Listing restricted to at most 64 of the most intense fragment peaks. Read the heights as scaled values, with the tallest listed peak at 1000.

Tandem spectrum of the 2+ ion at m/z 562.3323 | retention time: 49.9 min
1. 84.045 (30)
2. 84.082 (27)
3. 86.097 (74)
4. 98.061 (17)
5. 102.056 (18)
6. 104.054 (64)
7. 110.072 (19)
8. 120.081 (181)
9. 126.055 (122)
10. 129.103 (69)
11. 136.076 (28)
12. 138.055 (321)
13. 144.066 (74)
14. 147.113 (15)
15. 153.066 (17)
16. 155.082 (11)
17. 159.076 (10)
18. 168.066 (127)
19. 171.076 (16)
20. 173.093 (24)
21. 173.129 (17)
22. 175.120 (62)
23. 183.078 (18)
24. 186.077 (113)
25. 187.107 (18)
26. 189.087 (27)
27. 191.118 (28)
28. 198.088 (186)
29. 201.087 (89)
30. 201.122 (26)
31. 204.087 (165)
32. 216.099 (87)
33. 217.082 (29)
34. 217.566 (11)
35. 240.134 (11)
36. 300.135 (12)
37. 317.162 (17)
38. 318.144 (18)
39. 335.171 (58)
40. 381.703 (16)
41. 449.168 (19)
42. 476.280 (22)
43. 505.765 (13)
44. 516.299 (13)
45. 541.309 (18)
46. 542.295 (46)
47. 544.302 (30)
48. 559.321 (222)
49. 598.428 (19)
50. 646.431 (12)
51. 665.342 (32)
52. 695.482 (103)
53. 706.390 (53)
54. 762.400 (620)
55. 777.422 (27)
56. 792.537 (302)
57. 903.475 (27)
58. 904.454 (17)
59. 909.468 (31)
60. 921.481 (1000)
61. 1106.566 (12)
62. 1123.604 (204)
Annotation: 84.045 -> immonium E-H2O; 84.082 -> immonium K-NH3; 86.097 -> immonium L/I; 102.056 -> a1; 104.054 -> immonium M; 129.103 -> y1-H2O; 147.113 -> y1; 173.093 -> a2; 183.078 -> b2-H2O; 201.087 -> b2; 598.428 -> y5; 695.482 -> y6; 792.537 -> y7
Top candidate: EAMPPPLLKK (0.90)
Modified residues: none; Monoisotopic mass: 1122.6471 Da; Error: +2.6 ppm; Explained intensity: 17%; Bond coverage: 5 of 9; Protein match: E3 ubiquitin-protein ligase DZIP3 (DZIP3, Q86Y13); Residues: 414-423; Organism: Homo sapiens; Residues whose order the peaks leave open: E1-A2, P6-K9

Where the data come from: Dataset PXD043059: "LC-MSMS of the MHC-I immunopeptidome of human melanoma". Sample origin: Homo sapiens. Conditions of this sample: extract: MHC class I immunoprecipitated peptides. The samples were not digested with a protease. Instrument for these spectra: orbitrap.